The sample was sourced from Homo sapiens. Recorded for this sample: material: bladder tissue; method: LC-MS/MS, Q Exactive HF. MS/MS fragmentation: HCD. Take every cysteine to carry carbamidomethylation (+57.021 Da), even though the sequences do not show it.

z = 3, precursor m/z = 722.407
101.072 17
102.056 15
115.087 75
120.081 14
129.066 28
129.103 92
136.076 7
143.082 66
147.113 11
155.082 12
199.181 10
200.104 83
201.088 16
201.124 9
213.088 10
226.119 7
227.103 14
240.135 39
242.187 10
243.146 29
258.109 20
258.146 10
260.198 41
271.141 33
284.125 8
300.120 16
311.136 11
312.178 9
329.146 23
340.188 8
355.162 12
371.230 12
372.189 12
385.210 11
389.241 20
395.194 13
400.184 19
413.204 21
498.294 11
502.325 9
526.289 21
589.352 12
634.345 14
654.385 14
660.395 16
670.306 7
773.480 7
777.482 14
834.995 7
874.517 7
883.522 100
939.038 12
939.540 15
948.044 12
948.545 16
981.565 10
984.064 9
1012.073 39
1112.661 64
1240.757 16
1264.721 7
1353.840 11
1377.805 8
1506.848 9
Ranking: {"AAGAEPDSILKPELLSAIEKL": "firm, 99%"}
PTMs: none | Chemical formula: C97H165N23O32 | Neutral mass: 2164.199 Da | Order not fixed by the main ion series: S8-I9, P12-L14, S16-A17, K20-L21
Annotated peaks: 101.07 internal AG-CO, 102.06 imm(E), 115.09 a2, 129.07 internal AG, 143.08 b2, 200.10 b3, 201.09 internal AE, 201.12 internal SI, 213.09 internal PD, 227.10 internal EP, 240.14 internal EK-H2O, 242.19 y2-H2O, 243.15 a4, 258.11 internal GAE, 258.15 internal EK, 260.20 y2, 271.14 b4, 300.12 internal PDS, 329.15 internal AGAE, 340.19 internal PEL, 355.16 internal GAEP, 371.23 y3-H2O, 372.19 a5, 389.24 y3, 400.18 b5, 413.20 internal PDSI, 502.33 y4, 526.29 internal PDSIL, 654.39 internal PDSILK, 660.40 y6, 773.48 y7, 777.48 y14++, 835.00 y15++, 874.52 y16-H2O++, 883.52 y16++, 939.04 y17-H2O++, 939.54 y17-H2O++ isotope, 948.04 y17++, 948.55 y17++ isotope, 1012.07 y19++, 1112.66 y10, 1240.76 y11, 1353.84 y12